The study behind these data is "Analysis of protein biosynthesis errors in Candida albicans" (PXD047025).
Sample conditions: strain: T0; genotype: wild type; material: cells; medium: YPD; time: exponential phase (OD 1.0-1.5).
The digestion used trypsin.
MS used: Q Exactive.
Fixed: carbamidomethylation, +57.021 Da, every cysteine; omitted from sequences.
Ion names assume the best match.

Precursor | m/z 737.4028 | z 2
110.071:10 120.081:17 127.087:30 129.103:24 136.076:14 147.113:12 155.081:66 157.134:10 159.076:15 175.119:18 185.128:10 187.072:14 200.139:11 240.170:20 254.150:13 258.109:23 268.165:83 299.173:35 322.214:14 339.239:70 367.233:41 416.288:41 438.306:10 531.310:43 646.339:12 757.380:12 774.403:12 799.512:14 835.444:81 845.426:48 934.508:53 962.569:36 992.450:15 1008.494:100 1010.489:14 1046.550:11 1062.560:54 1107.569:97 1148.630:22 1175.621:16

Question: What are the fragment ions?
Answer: y9 = 1008.494; y10 = 1107.569; b3 = 268.165; a4 = 339.239; b2 = 155.081; y8 = 845.426; y5 = 531.310; b4 = 367.233; y4 = 416.288; a2 = 127.087; y1-H2O = 129.103; a3 = 240.170; Y immonium = 136.076; y1 = 147.113; y7-NH3 = 757.380; y6 = 646.339; y7 = 774.403

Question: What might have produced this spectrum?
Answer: GPLVVYAQDN[Deamidated]GIVK 99%

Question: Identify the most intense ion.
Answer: The peak at m/z 1008.494 is assigned to y9, which represents the last 9 residues (YAQDNGIVK), charge 1+.

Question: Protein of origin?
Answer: Large ribosomal subunit protein uL4 (RPL4B, A0A1D8PFV1), residues 205 to 218.